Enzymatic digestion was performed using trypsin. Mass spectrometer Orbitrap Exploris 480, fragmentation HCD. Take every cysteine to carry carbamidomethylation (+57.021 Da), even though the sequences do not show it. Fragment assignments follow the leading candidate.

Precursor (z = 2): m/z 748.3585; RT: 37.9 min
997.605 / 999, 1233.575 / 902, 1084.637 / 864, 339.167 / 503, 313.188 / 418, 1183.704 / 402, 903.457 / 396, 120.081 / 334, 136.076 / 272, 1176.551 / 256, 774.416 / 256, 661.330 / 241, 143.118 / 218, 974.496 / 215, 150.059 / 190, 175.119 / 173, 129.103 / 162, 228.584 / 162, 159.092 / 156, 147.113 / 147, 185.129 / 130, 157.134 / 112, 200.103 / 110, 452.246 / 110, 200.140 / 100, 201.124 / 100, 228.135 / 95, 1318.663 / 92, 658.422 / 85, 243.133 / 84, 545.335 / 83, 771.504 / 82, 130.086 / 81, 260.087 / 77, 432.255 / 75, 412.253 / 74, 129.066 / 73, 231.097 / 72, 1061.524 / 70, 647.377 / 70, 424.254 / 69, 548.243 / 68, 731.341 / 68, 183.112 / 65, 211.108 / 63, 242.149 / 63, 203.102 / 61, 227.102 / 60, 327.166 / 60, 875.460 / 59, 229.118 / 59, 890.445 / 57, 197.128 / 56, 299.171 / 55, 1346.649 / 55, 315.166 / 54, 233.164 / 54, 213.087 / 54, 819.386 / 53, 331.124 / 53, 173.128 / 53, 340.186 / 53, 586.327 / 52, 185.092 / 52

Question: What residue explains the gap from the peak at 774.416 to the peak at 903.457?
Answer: Observed difference: 129.041. Matching residue: glutamate (E). Residue mass: 129.043.

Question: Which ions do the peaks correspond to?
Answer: 150.059 -> y(1) +M, 548.243 -> b(4), 661.330 -> b(5) +I, 774.416 -> b(6) +L, 903.457 -> b(7) +E, 974.496 -> b(8) +A, 1061.524 -> b(9) +S, 1176.551 -> b(10) +D, 1233.575 -> b(11) +G, 1346.649 -> b(12) +I, 875.460 -> a(7), 1318.663 -> a(12), 260.087 -> int SDG, 331.124 -> int ASDG, 120.081 -> immonium F

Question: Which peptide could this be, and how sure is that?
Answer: RFDEILEASDGIM [0.99]

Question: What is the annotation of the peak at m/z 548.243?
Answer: At m/z 548.243: b(4), corresponding to the first 4 residues (RFDE), charge 1+.

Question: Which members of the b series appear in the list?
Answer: b4, b5, b6, b7, b8, b9, b10, b11 and b12.

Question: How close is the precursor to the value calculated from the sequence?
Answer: Against the calculated m/z of 748.3585, the error is 0.0 ppm.